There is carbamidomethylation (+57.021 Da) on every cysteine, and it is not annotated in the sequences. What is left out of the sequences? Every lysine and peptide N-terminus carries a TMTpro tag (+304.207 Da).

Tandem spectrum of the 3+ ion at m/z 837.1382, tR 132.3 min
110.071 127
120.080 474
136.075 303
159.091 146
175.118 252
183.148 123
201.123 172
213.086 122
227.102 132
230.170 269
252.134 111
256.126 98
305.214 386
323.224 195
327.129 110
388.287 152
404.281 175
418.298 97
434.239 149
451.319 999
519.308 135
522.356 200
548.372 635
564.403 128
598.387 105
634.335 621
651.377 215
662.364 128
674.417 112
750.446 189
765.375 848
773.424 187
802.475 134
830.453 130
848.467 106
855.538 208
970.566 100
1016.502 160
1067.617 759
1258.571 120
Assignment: VDDMPPGISLLPDNILQVLR (0.90)
Formula: C106[13C]7H190N26[15N]2O33S
Calculated mass: 2508.3946 Da
Precursor error: -0.7 ppm
Intensity explained: 39%
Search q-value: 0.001
Source protein: Neurobeachin like 1 (Nbeal1, E9PYP2)
Taxon: Mus musculus
Fragment ions:
y1 175.118
internal PPG 252.134
cleaved tag 305.214
internal PDN 327.129
b1 404.281
b2 519.308
b3 634.335
b4 765.375
y7 855.538
y8 970.566
b7 1016.502
y9 1067.617

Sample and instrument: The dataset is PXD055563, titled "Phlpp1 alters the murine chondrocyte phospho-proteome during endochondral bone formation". The sample analysed here came from Mus musculus. Recorded for this sample: material: chondrocytes; extract: total protein (unenriched); fraction: 12. Enzymatic digestion was performed using trypsin. Tandem mass spectra were obtained on Orbitrap Fusion Lumos.